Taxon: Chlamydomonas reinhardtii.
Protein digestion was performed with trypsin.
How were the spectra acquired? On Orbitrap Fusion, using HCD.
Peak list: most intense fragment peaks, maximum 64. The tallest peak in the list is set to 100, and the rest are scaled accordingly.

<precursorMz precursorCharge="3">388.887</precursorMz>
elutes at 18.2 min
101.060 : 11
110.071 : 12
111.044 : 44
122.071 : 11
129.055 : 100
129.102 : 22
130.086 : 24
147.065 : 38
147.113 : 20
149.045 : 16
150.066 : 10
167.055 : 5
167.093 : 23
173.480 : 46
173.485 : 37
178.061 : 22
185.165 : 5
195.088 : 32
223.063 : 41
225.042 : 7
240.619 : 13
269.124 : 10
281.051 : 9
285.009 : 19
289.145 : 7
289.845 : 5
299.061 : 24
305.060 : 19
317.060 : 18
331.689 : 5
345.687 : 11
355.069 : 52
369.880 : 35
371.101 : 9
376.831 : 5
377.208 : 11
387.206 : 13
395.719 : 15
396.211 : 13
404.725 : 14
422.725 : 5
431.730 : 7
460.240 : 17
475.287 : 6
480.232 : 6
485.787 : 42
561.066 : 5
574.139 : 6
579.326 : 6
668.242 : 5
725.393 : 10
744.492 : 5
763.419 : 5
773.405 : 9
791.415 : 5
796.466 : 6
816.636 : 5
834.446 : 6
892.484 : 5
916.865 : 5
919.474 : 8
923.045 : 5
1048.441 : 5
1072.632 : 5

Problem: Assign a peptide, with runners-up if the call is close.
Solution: GHERPLTQVK (prob. 0.99)

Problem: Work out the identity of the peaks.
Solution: 110.071 = H immonium, 129.102 = y1-H2O, 130.086 = y1-NH3, 147.113 = y1, 167.093 = a2, 195.088 = b2, 240.619 = b4 2+, 289.145 = b5 2+, 345.687 = b6 2+, 369.880 = y9 3+, 387.206 = b7-H2O 2+, 396.211 = b7 2+, 460.240 = b8 2+, 475.287 = y4, 480.232 = b4, 485.787 = y8 2+, 763.419 = a7, 773.405 = b7-H2O, 791.415 = b7, 919.474 = b8